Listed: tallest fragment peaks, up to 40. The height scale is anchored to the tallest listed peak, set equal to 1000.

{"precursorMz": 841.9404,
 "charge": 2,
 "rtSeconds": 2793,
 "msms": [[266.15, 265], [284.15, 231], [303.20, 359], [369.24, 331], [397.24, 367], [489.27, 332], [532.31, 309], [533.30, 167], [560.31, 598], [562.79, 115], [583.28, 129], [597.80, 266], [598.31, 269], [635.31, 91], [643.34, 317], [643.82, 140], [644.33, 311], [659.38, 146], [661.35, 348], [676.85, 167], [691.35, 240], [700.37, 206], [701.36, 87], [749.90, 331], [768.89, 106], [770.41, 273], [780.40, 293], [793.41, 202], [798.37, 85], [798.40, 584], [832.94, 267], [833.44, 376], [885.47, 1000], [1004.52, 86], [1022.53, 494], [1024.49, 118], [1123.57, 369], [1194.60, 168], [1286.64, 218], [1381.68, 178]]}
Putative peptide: PSVIYTHPEVAWVGK
Match confidence: near certain
Runners-up: none
Chemical formula: C80H119N19O21; Intensity explained: 88%; Bond coverage: 12 of 14; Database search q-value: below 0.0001; Precursor neutral mass: 1681.866 Da; Stretches of unproven order: P8-E9, V13-G14
Peak identities: 266.15 = b(3)-H2O | 284.15 = b(3) | 303.20 = y(3) | 369.24 = a(4) | 397.24 = b(4) | 489.27 = y(4) | 532.31 = a(5) | 560.31 = b(5) | 583.28 = int PEVAW | 597.80 = b(11)++ | 598.31 = b(11)++ isotope | 635.31 = y(11)-NH3++ | 643.34 = b(6)-H2O | 643.82 = y(11)++ | 659.38 = y(6) | 661.35 = b(6) | 700.37 = y(12)++ | 749.90 = y(13)++ | 768.89 = b(14)++ | 770.41 = y(7)-H2O | 780.40 = b(7)-H2O | 793.41 = y(14)++ | 798.40 = b(7) | 832.94 = prec-H2O++ | 833.44 = prec-NH3++ | 885.47 = y(8) | 1004.52 = y(9)-H2O | 1022.53 = y(9) | 1024.49 = b(9) | 1123.57 = b(10) | 1194.60 = b(11) | 1286.64 = y(11)

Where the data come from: Recorded for this sample: organism: Macaca fascicularis; material: sperm. Digestion: trypsin. Run on timsTOF Pro.